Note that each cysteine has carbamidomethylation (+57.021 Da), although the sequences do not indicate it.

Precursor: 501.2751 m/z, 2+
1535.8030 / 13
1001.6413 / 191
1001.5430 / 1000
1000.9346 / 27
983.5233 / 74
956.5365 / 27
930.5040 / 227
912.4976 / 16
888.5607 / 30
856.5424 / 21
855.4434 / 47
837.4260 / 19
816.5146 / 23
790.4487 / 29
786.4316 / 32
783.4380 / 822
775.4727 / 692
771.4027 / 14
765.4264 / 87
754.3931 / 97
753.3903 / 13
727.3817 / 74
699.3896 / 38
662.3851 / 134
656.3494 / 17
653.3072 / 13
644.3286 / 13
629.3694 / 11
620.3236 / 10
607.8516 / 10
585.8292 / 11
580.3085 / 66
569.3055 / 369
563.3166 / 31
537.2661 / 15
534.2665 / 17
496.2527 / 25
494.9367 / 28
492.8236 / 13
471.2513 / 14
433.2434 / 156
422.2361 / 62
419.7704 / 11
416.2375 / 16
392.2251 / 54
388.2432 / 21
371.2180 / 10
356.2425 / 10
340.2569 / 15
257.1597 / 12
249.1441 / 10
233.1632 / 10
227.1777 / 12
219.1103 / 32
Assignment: AFK(+86.04)FFQK
ID confidence: 0.90
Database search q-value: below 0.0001
Protein: Polypyrimidine tract-binding protein 3 (Ptbp3, Q8BHD7)
Residues: 475-481
Species: Mus musculus
Measured neutral mass: 1000.536 Da
Ion assignments:
* 219.11 = b2
* 257.16 = y2-H2O
* 392.23 = y5²⁺
* 422.24 = y3
* 433.24 = b3
* 569.31 = y4
* 580.31 = b4
* 727.38 = b5
* 783.44 = y5
* 837.43 = b6-H2O
* 855.44 = b6
* 930.50 = y6
* 1001.54 = parent

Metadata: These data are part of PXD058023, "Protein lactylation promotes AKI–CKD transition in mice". The sample comes from Mus musculus. The study asks whether protein lactylation drives the transition from acute kidney injury to chronic kidney disease in mice. Severe and moderate ischemic AKI models (35 or 25 min bilateral renal ischemia) were compared, and the lactylome of kidney tissue was profiled over time after injury. Conditions of this sample: material: kidney. Protein cleavage by trypsin. The mass spectrometer used for acquisition was timsTOF Pro. The peak lists were processed by MaxQuant, which moves fragments of known charge to their 1+ m/z.